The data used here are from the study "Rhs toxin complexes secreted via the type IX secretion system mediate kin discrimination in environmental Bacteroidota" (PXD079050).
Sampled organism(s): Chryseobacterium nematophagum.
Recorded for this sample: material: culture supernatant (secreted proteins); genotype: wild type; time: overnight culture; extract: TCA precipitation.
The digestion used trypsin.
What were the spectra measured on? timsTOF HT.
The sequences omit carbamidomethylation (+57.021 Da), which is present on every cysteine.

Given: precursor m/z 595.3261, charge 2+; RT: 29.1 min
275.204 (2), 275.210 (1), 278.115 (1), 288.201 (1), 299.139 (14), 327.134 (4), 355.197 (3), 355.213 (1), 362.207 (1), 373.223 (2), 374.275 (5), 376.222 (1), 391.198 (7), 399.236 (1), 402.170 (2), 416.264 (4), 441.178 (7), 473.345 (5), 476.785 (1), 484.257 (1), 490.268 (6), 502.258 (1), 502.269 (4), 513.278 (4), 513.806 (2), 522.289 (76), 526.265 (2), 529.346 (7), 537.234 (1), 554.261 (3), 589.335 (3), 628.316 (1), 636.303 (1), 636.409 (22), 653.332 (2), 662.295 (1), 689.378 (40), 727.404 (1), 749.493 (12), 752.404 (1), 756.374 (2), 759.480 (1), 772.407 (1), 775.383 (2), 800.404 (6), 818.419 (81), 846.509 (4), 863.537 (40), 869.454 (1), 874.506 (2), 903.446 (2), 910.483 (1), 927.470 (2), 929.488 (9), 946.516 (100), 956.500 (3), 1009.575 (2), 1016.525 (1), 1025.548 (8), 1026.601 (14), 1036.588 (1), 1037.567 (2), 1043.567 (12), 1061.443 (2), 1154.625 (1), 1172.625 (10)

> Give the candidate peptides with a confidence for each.
YYNIYVVKK
Posterior probability: 90%

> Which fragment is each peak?
m/z 275.210: y2
m/z 278.115: int. YN
m/z 299.139: a2
m/z 327.134: b2
m/z 362.207: int. YVV
m/z 374.275: y3
m/z 376.222: int. IYV
m/z 391.198: int. YNI
m/z 441.178: b3
m/z 473.345: y4
m/z 490.268: int. NIYV
m/z 513.278: b8-H2O++
m/z 513.806: y8++
m/z 522.289: b8++
m/z 526.265: a4
m/z 537.234: b4-NH3
m/z 554.261: b4
m/z 636.409: y5
m/z 749.493: y6
m/z 846.509: y7-NH3
m/z 863.537: y7
m/z 1009.575: y8-NH3
m/z 1025.548: b8-H2O
m/z 1026.601: y8
m/z 1043.567: b8